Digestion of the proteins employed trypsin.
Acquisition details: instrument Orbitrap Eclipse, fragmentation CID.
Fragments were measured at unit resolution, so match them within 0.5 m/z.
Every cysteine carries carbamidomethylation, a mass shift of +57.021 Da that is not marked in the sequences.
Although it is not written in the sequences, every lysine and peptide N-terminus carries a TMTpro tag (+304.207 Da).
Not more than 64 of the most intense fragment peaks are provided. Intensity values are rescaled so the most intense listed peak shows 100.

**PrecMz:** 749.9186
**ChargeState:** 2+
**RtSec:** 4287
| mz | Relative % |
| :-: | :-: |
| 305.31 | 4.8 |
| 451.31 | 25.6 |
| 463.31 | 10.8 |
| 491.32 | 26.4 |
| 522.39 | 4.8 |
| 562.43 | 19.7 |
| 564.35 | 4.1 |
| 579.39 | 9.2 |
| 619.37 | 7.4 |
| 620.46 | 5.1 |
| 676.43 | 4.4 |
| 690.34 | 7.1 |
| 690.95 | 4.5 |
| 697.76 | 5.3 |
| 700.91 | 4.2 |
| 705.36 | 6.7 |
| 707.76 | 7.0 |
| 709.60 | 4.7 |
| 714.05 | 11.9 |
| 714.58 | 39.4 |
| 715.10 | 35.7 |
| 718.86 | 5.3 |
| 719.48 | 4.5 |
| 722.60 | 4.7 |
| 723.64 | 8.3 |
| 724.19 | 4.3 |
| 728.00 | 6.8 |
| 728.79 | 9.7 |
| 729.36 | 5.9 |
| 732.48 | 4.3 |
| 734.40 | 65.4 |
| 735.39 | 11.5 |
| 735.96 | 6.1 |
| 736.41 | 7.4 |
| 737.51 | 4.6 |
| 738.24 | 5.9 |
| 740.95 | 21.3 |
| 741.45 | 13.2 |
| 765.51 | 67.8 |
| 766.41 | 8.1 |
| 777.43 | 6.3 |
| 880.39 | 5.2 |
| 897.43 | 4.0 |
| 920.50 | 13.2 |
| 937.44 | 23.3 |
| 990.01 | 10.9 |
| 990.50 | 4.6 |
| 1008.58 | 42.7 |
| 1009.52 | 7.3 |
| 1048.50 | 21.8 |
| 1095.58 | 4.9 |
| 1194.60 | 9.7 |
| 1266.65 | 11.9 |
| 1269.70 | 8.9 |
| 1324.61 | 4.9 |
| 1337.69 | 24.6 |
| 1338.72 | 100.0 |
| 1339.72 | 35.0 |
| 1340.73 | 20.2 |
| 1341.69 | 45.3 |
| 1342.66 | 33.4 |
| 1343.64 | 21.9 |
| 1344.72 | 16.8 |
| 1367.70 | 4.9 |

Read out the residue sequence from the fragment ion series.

The precursor m/z of 749.9186 at charge 2+ translates to a neutral mass of 1497.823 Da.

Start at 19.018 (water plus a proton) and follow the y series from the C-terminus:
y1 451.31: +432.29 = K(+304.21)
y2 579.39: +128.08 = Q
y3 765.51: +186.12 = W
y4 880.39: +114.88 = D
y5 937.44: +57.05 = G
y6 1008.58: +71.14 = A
Gap from the last y ion to MH+: 490.25 = W with the terminal +304.21

b series, read from the N-terminus, beginning at a proton (1.007):
b1 491.32: +490.31 = W with the terminal +304.21
b2 562.43: +71.11 = A
b3 619.37: +56.94 = G
b4 734.40: +115.03 = D
b5 920.50: +186.10 = W
b6 1048.50: +128.00 = Q
Mass difference, last b ion to MH+ minus H2O: 432.32 = K(+304.21)

Answer: the peptide is WAGDWQK, with calculated mass 1497.823 Da.

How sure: 0.99
Labelled peaks: y1 at 451.31, a1 at 463.31, b1 at 491.32, b2 at 562.43, y2 at 579.39, b3 at 619.37, b4 at 734.40, b4 M+1 at 735.39, precursor-H2O^2 at 740.95, y3 at 765.51, y3 M+1 at 766.41, y4 at 880.39, b5 at 920.50, y5 at 937.44, y6-H2O at 990.50, y6 at 1008.58, y6 M+1 at 1009.52, b6 at 1048.50